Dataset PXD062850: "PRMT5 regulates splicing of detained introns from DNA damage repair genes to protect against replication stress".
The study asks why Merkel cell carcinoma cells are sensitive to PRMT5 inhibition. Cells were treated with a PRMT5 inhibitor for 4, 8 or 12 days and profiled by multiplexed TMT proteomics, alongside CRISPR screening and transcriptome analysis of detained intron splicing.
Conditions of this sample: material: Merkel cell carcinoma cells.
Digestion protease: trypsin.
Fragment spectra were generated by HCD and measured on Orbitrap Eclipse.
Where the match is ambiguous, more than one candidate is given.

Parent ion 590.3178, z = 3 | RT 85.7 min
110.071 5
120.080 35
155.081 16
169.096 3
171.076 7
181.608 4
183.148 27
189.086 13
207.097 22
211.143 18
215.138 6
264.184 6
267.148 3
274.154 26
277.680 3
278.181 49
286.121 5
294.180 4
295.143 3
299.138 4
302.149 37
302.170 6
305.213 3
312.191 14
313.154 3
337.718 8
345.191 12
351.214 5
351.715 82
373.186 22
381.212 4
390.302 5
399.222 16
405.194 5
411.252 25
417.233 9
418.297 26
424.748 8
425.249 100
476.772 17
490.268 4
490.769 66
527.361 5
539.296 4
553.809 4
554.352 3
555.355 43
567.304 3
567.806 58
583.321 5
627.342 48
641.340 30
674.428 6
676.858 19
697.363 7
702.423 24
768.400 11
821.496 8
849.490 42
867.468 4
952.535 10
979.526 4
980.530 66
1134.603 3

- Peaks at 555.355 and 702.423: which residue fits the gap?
  The match is phenylalanine (F): gap 147.068, residue mass 147.068.

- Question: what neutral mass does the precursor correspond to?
  M = (m/z − 1.00728) × 3 = 1767.932 Da.

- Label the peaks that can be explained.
  207.097: y2 +TS, 417.233: y4 +PL, 418.297: b1 +[+304.2071]-L, 555.355: b2 +H, 278.181: b2²⁺, 702.423: b3 +F, 351.715: b3²⁺, 849.490: b4 +F, 425.249: b4²⁺, 980.530: b5 +M, 490.769: b5²⁺, 539.296: b6²⁺ +P, 1134.603: b7 +G, 567.806: b7²⁺, 641.340: b8²⁺ +F, 676.858: b9²⁺ +A, 189.086: y2-H2O, 302.170: y3-H2O, 399.222: y4-H2O, 390.302: a1, 527.361: a2, 674.428: a3, 821.496: a4, 952.535: a5, 155.081: PG internal, 169.096: AP internal, 183.148: PL-CO internal, 211.143: PL internal, 215.138: LT internal, 267.148: FF-CO internal, 286.121: MPG internal, 294.180: PLT-H2O internal, 295.143: FF internal, 302.149: PGF internal, 312.191: PLT internal, 373.186: PGFA internal, 583.321: PGFAPL internal, 110.071: imm(H), 120.080: imm(F), 305.213: cleaved tag

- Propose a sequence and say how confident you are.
  [+304.2071]-LHFFMPGFAPLTS (confident)